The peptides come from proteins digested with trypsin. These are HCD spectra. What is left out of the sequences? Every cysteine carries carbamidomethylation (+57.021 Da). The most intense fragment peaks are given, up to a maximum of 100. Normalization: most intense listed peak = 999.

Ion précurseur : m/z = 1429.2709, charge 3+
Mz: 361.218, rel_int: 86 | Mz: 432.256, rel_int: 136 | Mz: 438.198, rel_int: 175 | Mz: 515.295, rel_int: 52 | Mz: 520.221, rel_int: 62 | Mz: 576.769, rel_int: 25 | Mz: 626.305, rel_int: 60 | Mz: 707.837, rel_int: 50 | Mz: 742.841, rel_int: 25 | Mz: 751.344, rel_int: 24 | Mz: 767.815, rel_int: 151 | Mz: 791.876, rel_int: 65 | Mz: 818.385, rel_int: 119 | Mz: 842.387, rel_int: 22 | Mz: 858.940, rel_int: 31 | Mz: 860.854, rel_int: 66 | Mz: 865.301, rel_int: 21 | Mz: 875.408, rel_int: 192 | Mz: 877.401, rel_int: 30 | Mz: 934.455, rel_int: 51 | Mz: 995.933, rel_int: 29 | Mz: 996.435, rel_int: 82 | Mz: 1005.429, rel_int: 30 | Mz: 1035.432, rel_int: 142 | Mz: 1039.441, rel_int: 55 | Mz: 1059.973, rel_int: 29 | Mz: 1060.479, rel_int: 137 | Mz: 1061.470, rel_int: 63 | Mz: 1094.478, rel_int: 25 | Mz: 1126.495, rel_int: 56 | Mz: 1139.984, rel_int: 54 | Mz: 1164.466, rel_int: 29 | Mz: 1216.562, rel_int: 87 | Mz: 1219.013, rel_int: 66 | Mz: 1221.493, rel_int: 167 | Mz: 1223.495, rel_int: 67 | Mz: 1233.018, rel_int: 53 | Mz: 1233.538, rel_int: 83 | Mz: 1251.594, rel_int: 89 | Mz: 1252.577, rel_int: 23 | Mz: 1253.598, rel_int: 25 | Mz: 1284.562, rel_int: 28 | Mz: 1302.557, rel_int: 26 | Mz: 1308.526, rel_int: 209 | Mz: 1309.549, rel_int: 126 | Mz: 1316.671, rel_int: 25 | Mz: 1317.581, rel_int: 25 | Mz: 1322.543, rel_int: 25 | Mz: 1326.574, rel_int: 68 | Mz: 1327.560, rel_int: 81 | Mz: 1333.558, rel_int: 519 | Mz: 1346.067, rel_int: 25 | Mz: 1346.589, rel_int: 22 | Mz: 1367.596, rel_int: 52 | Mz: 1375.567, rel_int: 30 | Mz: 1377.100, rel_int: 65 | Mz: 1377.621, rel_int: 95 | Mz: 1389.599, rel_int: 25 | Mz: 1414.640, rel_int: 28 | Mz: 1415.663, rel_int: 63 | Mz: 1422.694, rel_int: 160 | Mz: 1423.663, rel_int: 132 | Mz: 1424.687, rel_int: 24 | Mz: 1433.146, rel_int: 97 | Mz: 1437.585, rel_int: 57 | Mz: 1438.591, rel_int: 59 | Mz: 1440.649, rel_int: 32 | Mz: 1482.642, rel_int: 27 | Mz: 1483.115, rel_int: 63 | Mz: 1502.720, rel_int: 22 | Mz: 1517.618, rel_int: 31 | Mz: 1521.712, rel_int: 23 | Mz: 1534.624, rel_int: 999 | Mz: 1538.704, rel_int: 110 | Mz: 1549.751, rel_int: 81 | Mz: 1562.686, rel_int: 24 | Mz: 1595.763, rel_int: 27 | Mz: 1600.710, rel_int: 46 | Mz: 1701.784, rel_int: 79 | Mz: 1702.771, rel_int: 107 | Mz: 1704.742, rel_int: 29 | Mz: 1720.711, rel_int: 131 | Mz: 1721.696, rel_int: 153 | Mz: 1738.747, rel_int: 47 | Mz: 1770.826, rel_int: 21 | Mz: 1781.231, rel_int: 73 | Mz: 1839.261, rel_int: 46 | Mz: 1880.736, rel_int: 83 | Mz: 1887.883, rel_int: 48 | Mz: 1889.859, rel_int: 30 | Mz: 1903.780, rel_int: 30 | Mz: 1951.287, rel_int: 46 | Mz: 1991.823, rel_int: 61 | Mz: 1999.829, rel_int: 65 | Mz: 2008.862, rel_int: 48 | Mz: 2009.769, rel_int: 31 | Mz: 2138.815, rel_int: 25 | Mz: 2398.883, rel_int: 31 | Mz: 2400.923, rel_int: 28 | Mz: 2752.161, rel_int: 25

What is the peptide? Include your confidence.
WTPPQDSGGREDIVYSVTCEQCWPESGECGPCEASVR
Posterior probability: 99%

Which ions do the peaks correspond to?
361.218 y3+
432.256 y4+
818.385 y7+
875.408 y8+
438.198 y8++
1035.432 y9+
1164.466 y10+
1221.493 y11+
1308.526 y12+
1437.585 y13+
1534.624 y14+
767.815 y14++
1720.711 y15+
860.854 y15++
1880.736 y16+
2398.883 y20+
1781.231 y31++
1951.287 y34++
1999.829 y35++
1333.558 y35+++
1326.574 b12+
1538.704 b14+
1701.784 b15+
1887.883 b17+
2752.161 b23+
1517.618 y14-NH3+
1309.549 b12-NH3+
1521.712 b14-NH3+
842.387 b15-H2O++
1770.826 b16-H2O+
1367.596 b23-H2O++
1438.591 y13+ 13C